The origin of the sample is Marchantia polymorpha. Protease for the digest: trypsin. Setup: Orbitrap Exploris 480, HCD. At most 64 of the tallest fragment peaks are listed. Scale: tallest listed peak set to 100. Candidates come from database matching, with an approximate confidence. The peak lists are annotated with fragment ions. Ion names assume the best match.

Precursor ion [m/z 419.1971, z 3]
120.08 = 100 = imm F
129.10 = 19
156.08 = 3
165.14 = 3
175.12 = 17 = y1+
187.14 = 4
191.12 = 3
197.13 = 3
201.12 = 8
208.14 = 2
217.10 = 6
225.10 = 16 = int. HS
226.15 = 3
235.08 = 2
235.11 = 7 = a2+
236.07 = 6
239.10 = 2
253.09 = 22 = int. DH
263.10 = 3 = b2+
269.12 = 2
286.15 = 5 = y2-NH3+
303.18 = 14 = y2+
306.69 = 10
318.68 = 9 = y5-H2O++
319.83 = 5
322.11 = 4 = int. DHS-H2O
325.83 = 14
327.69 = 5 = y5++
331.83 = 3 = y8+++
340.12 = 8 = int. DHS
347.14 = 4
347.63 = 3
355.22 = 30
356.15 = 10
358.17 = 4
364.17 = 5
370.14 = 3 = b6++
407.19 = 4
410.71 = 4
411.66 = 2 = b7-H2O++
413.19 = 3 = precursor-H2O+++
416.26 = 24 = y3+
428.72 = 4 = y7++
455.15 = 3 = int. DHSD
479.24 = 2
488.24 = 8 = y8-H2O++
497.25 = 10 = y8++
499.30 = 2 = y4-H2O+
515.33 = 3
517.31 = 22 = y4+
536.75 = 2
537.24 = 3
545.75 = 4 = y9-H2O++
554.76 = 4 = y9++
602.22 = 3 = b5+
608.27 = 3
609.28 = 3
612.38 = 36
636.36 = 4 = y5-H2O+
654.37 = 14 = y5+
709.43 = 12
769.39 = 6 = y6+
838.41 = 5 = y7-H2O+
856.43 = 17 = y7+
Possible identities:
1. FDHSDHTLQR (very high, 99%)
Modifications: none | Elemental formula: C53H78N18O18 | Precursor error: -3.7 ppm | Protein: Uncharacterized protein (AXG93_399s1250, A0A176WL04) | Position in protein: 1059-1068 | Taxon: Marchantia polymorpha | Residues whose order the peaks leave open: none